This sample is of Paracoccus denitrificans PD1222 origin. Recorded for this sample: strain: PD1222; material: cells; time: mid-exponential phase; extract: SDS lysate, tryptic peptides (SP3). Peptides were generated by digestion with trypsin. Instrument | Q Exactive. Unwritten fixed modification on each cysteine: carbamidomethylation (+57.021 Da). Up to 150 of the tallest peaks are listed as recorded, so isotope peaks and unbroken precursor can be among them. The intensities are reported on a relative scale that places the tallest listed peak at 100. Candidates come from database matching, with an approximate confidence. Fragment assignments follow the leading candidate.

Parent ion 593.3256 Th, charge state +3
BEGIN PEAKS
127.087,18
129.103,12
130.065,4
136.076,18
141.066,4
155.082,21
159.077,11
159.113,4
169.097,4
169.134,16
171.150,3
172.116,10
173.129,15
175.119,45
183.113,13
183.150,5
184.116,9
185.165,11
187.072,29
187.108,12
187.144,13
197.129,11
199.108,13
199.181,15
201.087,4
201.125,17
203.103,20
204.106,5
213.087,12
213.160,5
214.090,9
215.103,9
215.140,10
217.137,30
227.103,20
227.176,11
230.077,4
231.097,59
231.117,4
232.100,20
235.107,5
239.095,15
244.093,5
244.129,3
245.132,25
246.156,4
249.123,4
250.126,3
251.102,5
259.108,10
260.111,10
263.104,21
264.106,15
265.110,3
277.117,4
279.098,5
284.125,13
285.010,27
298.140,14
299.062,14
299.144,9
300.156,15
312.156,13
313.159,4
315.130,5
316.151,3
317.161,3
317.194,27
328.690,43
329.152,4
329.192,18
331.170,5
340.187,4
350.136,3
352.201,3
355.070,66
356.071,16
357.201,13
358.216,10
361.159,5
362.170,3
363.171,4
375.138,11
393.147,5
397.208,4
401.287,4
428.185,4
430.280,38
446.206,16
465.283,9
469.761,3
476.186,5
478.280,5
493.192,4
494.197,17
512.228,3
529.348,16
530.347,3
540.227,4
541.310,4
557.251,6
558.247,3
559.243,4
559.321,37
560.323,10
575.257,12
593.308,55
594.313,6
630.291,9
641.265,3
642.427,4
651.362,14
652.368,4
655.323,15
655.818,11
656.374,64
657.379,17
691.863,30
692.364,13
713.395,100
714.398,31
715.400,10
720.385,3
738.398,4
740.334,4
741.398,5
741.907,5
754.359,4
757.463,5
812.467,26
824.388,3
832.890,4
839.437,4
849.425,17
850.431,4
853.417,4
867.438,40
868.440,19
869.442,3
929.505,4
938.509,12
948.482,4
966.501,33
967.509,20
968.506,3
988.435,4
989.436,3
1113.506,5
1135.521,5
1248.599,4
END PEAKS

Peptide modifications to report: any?
No, there is none to report.

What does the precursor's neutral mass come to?
In daltons, 1776.955, from (m/z − 1.00728) × 3.

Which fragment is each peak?
- y1, 175.119
- y2, 246.156
- y3, 317.194
- y4, 430.280
- y5, 559.321
- y6, 656.374
- y6 2+, 328.690
- y7, 713.395
- y7 2+, 357.201
- y8, 812.467
- b2, 227.176
- b4, 465.283
- b5, 651.362
- b6, 738.398
- b7, 867.438
- b8, 966.501
- y5-H2O, 541.310
- b6-H2O, 720.385
- b7-H2O, 849.425
- a2, 199.181
- a7, 839.437
- a8, 938.509
- int(GPE), 284.125
- int(SEV-H2O), 298.140
- int(SEV), 316.151
- int(PEL), 340.187
- int(LTH), 352.201
- int(GPEL), 397.208
- int(THWS), 512.228
- y6 2+ isotope, 329.192
- y5 isotope, 560.323
- b5 isotope, 652.368
- y6 isotope, 657.379
- y7 isotope, 714.398
- y7 2nd isotope, 715.400
- b7-H2O isotope, 850.431
- b7 isotope, 868.440
- b7 2nd isotope, 869.442
- b8 isotope, 967.509
- b8 2nd isotope, 968.506

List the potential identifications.
LLTHWSEVVGPELAAR
Chance of being right: 0.99
Other possibilities: none close

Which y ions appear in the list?
y1, y2, y3, y4, y5, y6, y7 and y8.

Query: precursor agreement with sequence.
The calculated m/z equals 593.3247; accordingly, the error equals +1.5 ppm.